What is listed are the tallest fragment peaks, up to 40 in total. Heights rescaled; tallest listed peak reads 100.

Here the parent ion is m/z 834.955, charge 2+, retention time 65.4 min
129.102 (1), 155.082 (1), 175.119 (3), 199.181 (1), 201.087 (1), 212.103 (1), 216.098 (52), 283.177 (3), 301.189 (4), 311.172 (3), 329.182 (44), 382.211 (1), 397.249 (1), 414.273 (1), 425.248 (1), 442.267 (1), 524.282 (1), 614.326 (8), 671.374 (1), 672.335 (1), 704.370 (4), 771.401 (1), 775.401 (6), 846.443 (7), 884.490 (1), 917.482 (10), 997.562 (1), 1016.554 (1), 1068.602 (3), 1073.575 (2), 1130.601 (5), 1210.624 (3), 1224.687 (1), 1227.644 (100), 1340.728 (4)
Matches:
1) TNIIPGGVAAAAQSAATR [secure]
PTMs: none; Formula: C70H121N23O24; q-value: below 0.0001; From protein: SMP domain-containing protein (LOC101246866, A0A3Q7EMP6); Protein's organism: Solanum lycopersicum
Annotation:
129.102 1 ?
155.082 1 internal-PG
175.119 3 y1
199.181 1 ?
201.087 1 ?
212.103 1 internal-PGG
216.098 52 b2
283.177 3 ?
301.189 4 a3
311.172 3 b3-18
329.182 44 b3
382.211 1 internal-PGGVA
397.249 1 ?
414.273 1 a4
425.248 1 ?
442.267 1 b4
524.282 1 ?
614.326 8 y14^2
671.374 1 ?
672.335 1 ?
704.370 4 y7
771.401 1 ?
775.401 6 y8
846.443 7 y9
884.490 1 ?
917.482 10 y10
997.562 1 ?
1016.554 1 y11
1068.602 3 ?
1073.575 2 y12
1130.601 5 y13
1210.624 3 y14-17
1224.687 1 ?
1227.644 100 y14
1340.728 4 y15
Likely co-fragmented peptide: AASSEGVALIVPDTSPR, 2+, precursor 835.44. Ions: y6 672.34, y7 771.40, y8 884.49, y9 997.56, y10 1068.60

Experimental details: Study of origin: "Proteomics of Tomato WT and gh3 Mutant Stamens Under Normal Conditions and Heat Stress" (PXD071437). The sample analysed here came from Solanum lycopersicum. The sample: strain: Micro-Tom; material: stamens from 10 mm floral buds. The protease here was trypsin. Measured on Q Exactive.